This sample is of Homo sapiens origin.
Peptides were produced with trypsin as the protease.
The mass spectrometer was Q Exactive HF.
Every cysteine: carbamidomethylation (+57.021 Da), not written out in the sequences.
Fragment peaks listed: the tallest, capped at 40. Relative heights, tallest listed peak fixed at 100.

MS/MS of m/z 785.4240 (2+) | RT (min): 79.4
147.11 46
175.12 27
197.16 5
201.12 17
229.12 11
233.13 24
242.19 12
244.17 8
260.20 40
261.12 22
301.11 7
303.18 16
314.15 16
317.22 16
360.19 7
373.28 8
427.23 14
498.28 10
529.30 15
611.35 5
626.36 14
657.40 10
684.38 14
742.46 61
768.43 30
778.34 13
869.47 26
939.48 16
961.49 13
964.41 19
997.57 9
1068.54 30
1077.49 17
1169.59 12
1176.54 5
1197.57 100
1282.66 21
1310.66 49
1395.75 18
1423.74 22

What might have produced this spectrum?
DIIRQPSEEEIIK (almost certain, 99%)

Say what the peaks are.
147.11,y1
201.12,a2
229.12,b2
242.19,y2-H2O
260.20,y2
373.28,y3
626.36,b5
939.48,b8
1068.54,b9
1197.57,b10
1282.66,a11
1310.66,b11
1395.75,a12
1423.74,b12